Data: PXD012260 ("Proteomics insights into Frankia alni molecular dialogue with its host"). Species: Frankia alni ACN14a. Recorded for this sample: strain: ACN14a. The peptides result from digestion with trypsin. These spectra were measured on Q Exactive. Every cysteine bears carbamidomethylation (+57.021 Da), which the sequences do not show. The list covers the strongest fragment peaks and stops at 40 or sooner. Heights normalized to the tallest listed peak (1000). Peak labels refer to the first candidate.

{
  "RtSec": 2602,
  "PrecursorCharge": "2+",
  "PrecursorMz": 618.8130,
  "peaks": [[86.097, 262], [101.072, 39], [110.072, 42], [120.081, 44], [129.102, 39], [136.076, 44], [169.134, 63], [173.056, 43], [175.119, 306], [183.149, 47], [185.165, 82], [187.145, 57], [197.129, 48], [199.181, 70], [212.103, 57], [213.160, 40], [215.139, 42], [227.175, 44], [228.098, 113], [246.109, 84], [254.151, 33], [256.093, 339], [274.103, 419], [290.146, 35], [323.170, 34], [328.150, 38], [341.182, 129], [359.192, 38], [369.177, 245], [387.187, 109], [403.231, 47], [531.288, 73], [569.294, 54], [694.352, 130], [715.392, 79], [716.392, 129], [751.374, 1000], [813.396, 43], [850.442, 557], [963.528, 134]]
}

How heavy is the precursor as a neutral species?
From (m/z − 1.00728) × 2 we get 1235.611 Da.

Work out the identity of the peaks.
751.374 y6, 850.442 y7, 274.103 b3, 256.093 b3-H2O, 175.119 y1, 86.097 imm L/I, 369.177 b4-H2O, 963.528 y8, 694.352 y5, 387.187 b4, 246.109 a3, 185.165 internal LV-CO, 531.288 y4, 187.145 internal TL-CO, 197.129 internal TL-H2O, 403.231 y3, 136.076 imm Y, 173.056 b2, 215.139 internal TL, 213.160 internal LV, 101.072 imm Q, 359.192 a4, 290.146 y2

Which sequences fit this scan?
DGTLVGYQLDR
Assignment confidence: almost certain, 99%

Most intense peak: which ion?
Peak m/z 751.374 -> y6: the last 6 residues (GYQLDR), charge 1+.

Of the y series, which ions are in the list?
y1, y2, y3, y4, y5, y6, y7 and y8.

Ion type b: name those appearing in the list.
b2, b3 and b4.

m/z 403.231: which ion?
The identity of the m/z 403.231 peak is y3: the last 3 residues (LDR), charge 1+.